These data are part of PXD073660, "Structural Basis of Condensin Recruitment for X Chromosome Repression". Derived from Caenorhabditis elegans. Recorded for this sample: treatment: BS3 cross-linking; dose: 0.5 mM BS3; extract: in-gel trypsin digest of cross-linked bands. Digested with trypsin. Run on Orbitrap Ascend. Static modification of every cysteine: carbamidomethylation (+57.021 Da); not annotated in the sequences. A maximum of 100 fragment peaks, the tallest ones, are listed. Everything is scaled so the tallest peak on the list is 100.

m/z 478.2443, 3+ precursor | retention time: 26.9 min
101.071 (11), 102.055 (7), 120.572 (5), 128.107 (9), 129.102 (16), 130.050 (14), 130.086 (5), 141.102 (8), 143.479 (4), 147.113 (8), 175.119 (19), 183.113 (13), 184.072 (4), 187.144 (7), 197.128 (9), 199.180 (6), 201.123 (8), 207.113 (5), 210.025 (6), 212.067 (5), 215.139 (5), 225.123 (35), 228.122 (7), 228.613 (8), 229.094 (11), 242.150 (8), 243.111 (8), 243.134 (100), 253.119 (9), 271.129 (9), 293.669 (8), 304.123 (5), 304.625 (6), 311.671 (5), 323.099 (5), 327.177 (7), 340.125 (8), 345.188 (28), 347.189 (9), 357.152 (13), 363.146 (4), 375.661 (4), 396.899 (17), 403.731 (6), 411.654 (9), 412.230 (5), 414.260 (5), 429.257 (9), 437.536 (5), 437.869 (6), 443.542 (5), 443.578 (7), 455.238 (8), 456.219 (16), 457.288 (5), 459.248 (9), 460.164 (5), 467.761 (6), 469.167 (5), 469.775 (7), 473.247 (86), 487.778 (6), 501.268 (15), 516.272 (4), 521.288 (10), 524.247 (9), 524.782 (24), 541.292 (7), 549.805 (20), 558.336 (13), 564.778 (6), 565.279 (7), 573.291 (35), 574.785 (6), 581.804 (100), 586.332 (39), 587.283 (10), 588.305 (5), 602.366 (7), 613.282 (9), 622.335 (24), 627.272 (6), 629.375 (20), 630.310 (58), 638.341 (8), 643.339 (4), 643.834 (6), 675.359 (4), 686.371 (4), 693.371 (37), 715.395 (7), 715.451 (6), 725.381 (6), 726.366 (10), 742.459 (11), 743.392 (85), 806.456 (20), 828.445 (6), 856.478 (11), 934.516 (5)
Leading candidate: (ac)-DLNNQLATAM(ox)RK (75%); another sequence or form (25%)
Neutral mass: 1431.711 Da
Assignments: y1 = 147.113; y4 = 521.288; y5 = 622.335; y5++ = 311.671; y6 = 693.371; y6++ = 347.189; y7 = 806.456; y7++ = 403.731; y8 = 934.516; y8++ = 467.761; y9++ = 524.782; y10++ = 581.804; y11++ = 638.341; b2 = 271.129; b5 = 627.272; y1-H2O = 129.102; y1-NH3 = 130.086; y4-CH4SO = 457.288; y5-CH4SO = 558.336; y6-CH4SO = 629.375; y6-H2O = 675.359; y7-CH4SO = 742.459; y8-NH3++ = 459.248; y9-NH3++ = 516.272; y10-CH4SO++ = 549.805; y10-NH3++ = 573.291; b2-H2O = 253.119; a1 = 130.050; a2 = 243.134; internal NNQ = 357.152; immonium Q = 101.071